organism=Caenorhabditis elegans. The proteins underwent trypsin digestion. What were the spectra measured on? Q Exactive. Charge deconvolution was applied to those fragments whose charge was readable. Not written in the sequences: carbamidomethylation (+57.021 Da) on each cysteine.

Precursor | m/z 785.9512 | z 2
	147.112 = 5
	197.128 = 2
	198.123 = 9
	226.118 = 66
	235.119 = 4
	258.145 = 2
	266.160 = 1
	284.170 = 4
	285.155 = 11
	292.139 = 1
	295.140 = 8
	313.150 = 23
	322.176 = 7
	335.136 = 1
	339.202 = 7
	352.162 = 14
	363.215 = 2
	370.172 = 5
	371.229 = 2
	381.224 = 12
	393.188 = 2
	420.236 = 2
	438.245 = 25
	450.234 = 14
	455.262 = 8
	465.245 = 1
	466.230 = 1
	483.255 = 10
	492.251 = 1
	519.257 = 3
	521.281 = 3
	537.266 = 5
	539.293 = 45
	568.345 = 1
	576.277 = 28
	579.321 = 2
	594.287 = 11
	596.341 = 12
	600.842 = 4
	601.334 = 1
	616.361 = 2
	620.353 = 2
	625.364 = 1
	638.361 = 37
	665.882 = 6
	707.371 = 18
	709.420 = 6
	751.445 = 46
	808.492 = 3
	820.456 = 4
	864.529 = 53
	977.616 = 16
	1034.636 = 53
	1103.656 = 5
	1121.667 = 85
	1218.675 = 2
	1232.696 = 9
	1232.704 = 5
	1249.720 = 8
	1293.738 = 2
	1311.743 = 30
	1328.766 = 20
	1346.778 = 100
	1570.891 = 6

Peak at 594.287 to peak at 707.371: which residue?
The gap comes to 113.084. The residue that fits is leucine or isoleucine (L/I), residue mass 113.084.

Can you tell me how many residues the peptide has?
It has 15 residues.

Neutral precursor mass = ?
With 1.00728 as the proton mass, (m/z − 1.00728) × 2 = 1569.888 Da.

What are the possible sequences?
1) (-17.03)-QLPQSGLLLVTGPHK (confidence 99%)

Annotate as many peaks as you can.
{"y13+": 1346.778, "y11+": 1121.667, "int. PQ": 226.118, "y8+": 864.529, "y10+": 1034.636, "y7+": 751.445, "y5+": 539.293, "y6+": 638.361, "b6-H2O+": 576.277, "y4+": 438.245, "int. PQS": 313.150, "y13-H2O+": 1328.766, "b7+": 707.371, "y9+": 977.616, "b4+": 450.234, "int. PQSGLL": 596.341, "y3+": 381.224, "b6+": 594.287, "int. PQSGL": 483.255, "int. PQ-CO": 198.123, "y12-NH3+": 1232.696, "y12+": 1249.720, "int. PQS-H2O": 295.140, "b3+": 322.176, "int. LPQ": 339.202, "parent+": 1570.891, "y1+": 147.112, "int. PQSG": 370.172, "y11-H2O+": 1103.656, "b5+": 537.266, "b8+": 820.456, "y2+": 284.170, "int. PH": 235.119, "y5-H2O+": 521.281, "b5-H2O+": 519.257, "int. SGL": 258.145, "int. TGPH": 393.188, "y6-H2O+": 620.353, "y12-H2O++": 616.361, "y3-H2O+": 363.215, "a2+": 197.128, "int. SGLL": 371.229, "y4-H2O+": 420.236, "y2-H2O+": 266.160, "int. GPH": 292.139, "y12++": 625.364}